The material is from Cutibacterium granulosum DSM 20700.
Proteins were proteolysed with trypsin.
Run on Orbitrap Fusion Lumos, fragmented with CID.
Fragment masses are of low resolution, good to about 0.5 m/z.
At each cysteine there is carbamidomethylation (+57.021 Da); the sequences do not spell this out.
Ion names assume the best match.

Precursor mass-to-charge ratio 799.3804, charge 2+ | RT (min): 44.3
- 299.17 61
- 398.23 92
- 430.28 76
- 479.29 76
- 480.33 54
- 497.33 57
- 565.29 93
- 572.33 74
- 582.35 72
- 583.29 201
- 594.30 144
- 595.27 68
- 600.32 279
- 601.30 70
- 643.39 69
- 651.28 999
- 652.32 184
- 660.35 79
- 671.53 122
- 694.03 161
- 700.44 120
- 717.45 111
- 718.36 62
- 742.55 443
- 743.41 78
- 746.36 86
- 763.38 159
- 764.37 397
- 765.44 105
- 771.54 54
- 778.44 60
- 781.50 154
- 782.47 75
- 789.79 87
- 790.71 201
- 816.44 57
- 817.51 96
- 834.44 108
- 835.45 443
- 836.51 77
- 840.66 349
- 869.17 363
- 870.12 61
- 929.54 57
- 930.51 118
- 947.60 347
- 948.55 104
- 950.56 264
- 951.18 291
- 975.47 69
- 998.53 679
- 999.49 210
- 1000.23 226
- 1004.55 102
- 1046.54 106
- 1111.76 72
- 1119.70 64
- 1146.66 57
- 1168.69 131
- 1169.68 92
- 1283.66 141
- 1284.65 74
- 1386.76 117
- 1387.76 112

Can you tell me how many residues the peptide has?
Number of residues: 15.

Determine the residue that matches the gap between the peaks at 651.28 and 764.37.
A residue mass of 113.08, that of leucine or isoleucine (L/I), matches the observed gap of 113.09.

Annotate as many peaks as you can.
479.29: y4, 594.30: y5 +D, 651.28: y6 +G, 764.37: y7 +I, 835.45: y8 +A, 998.53: y9 +Y, 1168.69: y11 +GI, 1283.66: y12 +D, 430.28: b4, 600.32: b6 +GI, 763.38: b7 +Y, 834.44: b8 +A, 947.60: b9 +I, 1004.55: b10 +G, 1119.70: b11 +D, 582.35: b6-H2O, 583.29: b6-NH3, 816.44: b8-H2O, 929.54: b9-H2O, 930.51: b9-NH3, 572.33: a6, 746.36: b7-NH3 or y7-H2O, 817.51: b8-NH3 or y8-H2O, 790.71: parent-H2O²⁺, 595.27: y5 iso1, 601.30: b6 iso1, 652.32: y6 iso1, 765.44: y7 iso1, 836.51: y8 iso1, 948.55: b9 iso1, 999.49: y9 iso1, 1169.68: y11 iso1, 1284.65: y12 iso1

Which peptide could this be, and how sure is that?
TNVDGIYAIGDCTAK - 0.99

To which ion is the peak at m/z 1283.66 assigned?
m/z 1283.66, ion y12, the last 12 residues (DGIYAIGDCTAK), charge 1+.